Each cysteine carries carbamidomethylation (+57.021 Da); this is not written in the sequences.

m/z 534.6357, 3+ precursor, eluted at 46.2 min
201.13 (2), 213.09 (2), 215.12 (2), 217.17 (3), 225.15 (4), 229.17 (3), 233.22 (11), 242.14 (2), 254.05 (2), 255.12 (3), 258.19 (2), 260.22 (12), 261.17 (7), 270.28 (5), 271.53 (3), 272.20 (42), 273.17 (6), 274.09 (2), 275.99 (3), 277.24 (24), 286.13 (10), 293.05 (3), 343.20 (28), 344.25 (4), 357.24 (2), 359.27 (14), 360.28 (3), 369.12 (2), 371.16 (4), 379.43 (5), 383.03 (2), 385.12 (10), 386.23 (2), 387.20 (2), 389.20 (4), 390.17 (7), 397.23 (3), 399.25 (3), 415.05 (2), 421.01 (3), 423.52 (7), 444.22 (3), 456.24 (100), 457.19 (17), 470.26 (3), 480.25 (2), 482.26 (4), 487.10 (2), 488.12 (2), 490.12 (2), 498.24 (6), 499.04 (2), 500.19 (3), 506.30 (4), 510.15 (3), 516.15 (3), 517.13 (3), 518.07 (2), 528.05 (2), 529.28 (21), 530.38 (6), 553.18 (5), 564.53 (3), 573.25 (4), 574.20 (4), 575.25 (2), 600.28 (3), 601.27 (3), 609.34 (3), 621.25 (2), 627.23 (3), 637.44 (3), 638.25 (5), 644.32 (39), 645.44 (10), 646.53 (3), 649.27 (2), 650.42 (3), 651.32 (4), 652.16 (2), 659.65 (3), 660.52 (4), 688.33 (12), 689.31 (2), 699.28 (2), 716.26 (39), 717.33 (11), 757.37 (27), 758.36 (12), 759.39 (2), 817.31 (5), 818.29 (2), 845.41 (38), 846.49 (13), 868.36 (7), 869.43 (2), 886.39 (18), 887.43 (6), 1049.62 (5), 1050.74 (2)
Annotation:
260.22,y2
277.24,b5(2+)
343.20,b3
359.27,y3
360.28,y3+i
456.24,b4
457.19,b4+i
529.28,y5
530.38,y5+i
553.18,b5
644.32,y6
645.44,y6+i
688.33,y12(2+) or a6
716.26,b6
717.33,b6+i
757.37,y7
758.36,y7+i
845.41,b7
846.49,b7+i
886.39,y8
887.43,y8+i
1049.62,y9
1050.74,y9+i
Putative peptide: RADLPYEIDGIVIK (very strong)
Backbone bonds with an ion: 9 of 13

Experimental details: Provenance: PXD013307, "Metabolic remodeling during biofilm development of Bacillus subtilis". The sample analysed here came from Bacillus subtilis subsp. subtilis NCIB 3610 = ATCC 6051 = DSM 10. Conditions of this sample: strain: NCIB 3610; material: pellicle biofilm cells; time: 32 h. Proteins were cut into peptides with trypsin. Peptide fragmentation: HCD. Fragment tolerance: 0.5 m/z.